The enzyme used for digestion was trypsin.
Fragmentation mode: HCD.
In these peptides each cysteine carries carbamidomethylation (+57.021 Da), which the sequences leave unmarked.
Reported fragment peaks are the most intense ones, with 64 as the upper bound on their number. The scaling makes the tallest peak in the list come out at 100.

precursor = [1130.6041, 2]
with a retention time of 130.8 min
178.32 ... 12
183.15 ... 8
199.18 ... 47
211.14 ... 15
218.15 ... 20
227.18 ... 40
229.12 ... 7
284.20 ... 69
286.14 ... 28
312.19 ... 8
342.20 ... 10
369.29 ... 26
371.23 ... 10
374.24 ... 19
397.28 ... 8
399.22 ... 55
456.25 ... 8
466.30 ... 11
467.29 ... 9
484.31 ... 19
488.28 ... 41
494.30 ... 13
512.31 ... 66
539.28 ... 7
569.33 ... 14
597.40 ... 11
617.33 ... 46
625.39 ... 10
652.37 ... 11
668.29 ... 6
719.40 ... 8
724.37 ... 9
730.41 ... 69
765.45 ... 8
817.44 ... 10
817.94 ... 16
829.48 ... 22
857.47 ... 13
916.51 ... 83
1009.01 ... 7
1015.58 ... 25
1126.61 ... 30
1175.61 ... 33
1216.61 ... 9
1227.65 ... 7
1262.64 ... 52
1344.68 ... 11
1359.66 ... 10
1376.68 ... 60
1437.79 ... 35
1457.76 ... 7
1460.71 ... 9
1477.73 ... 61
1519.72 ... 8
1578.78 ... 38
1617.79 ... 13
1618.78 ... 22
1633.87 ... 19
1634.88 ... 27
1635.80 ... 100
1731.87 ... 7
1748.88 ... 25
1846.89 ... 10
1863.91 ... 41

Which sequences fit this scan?
1. IIGIDLGTTNSCVSVLENGVAK | strong

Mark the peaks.
1635.80 [y_16+], 916.51 [y_9+], 284.20 [b_3+], 730.41 [y_7+], 512.31 [b_5+], 1477.73 [y_14+], 1376.68 [y_13+], 399.22 [internal IGID], 1262.64 [y_12+], 199.18 [a_2+], 617.33 [y_6+], 488.28 [y_5+], 1863.91 [y_18+], 227.18 [b_2+], 1578.78 [y_15+], 1175.61 [y_11+], 286.14 [internal GID], 369.29 [a_4+], 1015.58 [y_10+], 1748.88 [y_17+], 1618.78 [y_16-NH3+], 829.48 [y_8+], 218.15 [y_2+], 484.31 [a_5+], 374.24 [y_4+], 494.30 [b_5-H2O+], 1617.79 [y_16-H2O+], 1344.68 [b_13+], 597.40 [a_6+], 625.39 [b_6+], 1846.89 [y_18-NH3+], 342.20 [internal IDL], 1359.66 [y_13-NH3+], 1460.71 [y_14-NH3+], 397.28 [b_4+], 765.45 [b_8-H2O+], 456.25 [internal VLEN], 1731.87 [y_17-NH3+], 229.12 [internal ID], 1009.01 [y_20-NH3++]